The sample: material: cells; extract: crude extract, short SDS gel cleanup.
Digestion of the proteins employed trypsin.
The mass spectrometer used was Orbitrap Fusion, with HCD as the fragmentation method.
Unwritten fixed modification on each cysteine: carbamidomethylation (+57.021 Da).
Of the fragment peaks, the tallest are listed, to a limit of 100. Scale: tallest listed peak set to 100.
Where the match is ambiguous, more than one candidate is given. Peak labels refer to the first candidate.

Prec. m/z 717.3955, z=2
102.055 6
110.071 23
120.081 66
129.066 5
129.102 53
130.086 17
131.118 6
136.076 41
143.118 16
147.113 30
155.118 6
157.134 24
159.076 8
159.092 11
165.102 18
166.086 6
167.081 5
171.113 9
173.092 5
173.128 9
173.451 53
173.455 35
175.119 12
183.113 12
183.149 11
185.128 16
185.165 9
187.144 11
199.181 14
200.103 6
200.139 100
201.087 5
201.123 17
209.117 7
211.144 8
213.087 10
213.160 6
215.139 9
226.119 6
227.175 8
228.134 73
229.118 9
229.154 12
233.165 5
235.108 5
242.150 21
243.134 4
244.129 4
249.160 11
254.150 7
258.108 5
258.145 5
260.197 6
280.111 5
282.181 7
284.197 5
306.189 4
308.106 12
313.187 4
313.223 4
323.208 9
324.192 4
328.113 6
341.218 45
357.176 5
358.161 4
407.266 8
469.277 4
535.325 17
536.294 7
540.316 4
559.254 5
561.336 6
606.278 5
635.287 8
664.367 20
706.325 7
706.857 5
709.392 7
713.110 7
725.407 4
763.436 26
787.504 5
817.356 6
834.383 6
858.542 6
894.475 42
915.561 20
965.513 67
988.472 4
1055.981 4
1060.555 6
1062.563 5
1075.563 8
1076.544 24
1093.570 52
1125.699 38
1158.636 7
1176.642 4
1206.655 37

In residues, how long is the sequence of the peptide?
12 residues long.

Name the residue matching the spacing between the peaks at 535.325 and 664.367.
The two peaks differ by 129.042; this matches glutamate (E), residue mass 129.043.

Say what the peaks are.
imm. E (102.055); imm. F (120.081); y1-H2O+ (129.102); y1-NH3+ (130.086); y1+ (147.113); int. LL-CO (199.181); int. QA (200.103); a2+ (200.139); int. VE-CO (201.123); int. LL (227.175); b2+ (228.134); int. VE (229.118); int. LQ (242.150); int. EQ (258.108); y2+ (260.197); int. LQA (313.187); a3+ (313.223); b3-H2O+ (323.208); b3-NH3+ (324.192); b3+ (341.218); int. VEQ (357.176); y3+ (407.266); b4+ (469.277); y4+ (535.325); b5+ (540.316); y5+ (664.367); y6+ (763.436); y7+ (894.475); y8+ (965.513); y9-H2O+ (1075.563); y9-NH3+ (1076.544); y9+ (1093.570); y10+ (1206.655)

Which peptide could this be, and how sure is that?
NLLQAMVEQFIK
Chance of being right: 99%

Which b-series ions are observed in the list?
b2, b3, b4 and b5.

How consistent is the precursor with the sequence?
m/z calculated: 717.3947. Resulting error: +1.1 ppm.

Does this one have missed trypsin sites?
Missed sites: 0.